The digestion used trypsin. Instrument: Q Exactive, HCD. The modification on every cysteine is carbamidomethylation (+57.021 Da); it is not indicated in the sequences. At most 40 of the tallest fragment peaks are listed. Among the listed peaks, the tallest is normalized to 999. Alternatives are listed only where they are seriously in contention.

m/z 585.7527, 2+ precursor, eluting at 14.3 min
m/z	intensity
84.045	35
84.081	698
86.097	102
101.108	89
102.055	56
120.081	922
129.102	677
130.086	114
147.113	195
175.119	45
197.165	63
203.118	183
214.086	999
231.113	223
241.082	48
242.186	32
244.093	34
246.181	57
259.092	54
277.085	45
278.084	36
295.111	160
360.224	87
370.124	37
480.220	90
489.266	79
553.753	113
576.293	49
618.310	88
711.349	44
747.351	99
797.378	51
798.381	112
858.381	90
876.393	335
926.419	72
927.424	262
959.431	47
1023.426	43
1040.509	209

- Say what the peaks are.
  147.11 y1 +K
246.18 y2 +V
360.22 y3 +N
489.27 y4 +E
618.31 y5 +E
747.35 y6 +E
876.39 y7 +E
1023.43 y8 +M[Oxidation]
295.11 b2 +FM[Oxidation]
129.10 y1-H2O
130.09 y1-NH3
858.38 y7-H2O
959.43 y8-CH4SO
231.11 b2-CH4SO
553.75 prec-CH4SO^2
84.05 Imm-E-H2O
84.08 Imm-K-NH3
101.11 Imm-K
102.06 Imm-E
120.08 Imm-F

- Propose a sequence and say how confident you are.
  FM[Oxidation]EEEENVK
Match confidence: very strong, 99%
Alternatives: -

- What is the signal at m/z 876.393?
  m/z 876.393 corresponds to y7, i.e. the last 7 residues (EEEENVK), charge 1+.

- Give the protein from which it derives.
  Aminotransferase, class I (COPRO5265_0556, B5Y814, Coprothermobacter proteolyticus), residues 83 to 91.

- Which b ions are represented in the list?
  b2.

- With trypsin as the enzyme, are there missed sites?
  It has none.